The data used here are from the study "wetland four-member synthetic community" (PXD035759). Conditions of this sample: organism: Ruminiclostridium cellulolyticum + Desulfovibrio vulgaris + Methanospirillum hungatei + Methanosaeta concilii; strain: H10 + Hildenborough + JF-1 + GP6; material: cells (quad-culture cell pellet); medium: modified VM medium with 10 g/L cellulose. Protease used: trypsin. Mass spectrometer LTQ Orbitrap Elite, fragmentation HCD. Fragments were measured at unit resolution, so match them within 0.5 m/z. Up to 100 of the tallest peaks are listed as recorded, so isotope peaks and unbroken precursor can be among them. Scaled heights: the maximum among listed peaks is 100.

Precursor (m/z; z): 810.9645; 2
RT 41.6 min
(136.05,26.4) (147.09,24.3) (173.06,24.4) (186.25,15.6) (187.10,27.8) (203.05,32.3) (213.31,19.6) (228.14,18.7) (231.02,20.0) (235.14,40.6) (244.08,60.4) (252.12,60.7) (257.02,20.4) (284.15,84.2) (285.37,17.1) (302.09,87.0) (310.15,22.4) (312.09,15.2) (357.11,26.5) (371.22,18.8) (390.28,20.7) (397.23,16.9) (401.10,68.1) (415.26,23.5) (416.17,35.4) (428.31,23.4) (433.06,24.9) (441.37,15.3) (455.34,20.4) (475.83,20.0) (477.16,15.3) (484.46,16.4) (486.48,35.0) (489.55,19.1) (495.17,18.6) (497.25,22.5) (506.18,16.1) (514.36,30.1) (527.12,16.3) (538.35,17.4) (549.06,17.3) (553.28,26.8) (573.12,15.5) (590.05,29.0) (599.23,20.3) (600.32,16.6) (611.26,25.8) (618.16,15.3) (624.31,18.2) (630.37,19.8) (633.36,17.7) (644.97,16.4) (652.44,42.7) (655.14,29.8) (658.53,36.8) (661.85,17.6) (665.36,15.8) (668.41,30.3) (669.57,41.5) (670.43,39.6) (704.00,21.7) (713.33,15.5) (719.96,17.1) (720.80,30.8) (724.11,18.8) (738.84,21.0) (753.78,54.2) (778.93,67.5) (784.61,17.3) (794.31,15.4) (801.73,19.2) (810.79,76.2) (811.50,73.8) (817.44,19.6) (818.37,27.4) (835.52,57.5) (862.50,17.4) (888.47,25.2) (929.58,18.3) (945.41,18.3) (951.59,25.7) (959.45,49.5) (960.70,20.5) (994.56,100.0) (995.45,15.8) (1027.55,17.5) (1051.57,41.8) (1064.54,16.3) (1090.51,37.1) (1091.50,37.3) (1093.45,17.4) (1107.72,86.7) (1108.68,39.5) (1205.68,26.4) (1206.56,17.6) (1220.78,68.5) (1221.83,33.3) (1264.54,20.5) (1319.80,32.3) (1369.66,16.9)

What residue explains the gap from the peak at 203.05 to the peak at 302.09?
Difference 99.04, in line with valine (V) (residue mass 99.07).

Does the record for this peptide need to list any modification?
No, nothing to report.

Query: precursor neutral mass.
M = (m/z − 1.00728) × 2 = 1619.914 Da.

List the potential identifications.
DSVVLLDQVYTIKK (confident)

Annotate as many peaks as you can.
147.09 (y1) | 652.44 (y5) | 994.56 (y8) | 1107.72 (y9) | 1220.78 (y10) | 1319.80 (y11) | 753.78 (y13^2+) | 203.05 (b2) | 302.09 (b3) | 401.10 (b4) | 514.36 (b5) | 862.50 (y7-NH3) | 284.15 (b3-H2O) | 951.59 (b9-H2O) | 1205.68 (a11) | 136.05 (imm. Y) | 995.45 (y8 iso1) | 1108.68 (y9 iso1) | 1221.83 (y10 iso1)

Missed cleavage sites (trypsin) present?
n = 1; after K13.

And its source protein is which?
Transcriptional modulator of MazE/toxin, MazF (Ccel_2945, B8I8D9, Ruminiclostridium cellulolyticum), residues 95 to 108.

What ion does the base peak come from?
Identity of m/z 994.56: y8 - the last 8 residues (DQVYTIKK), charge 1+.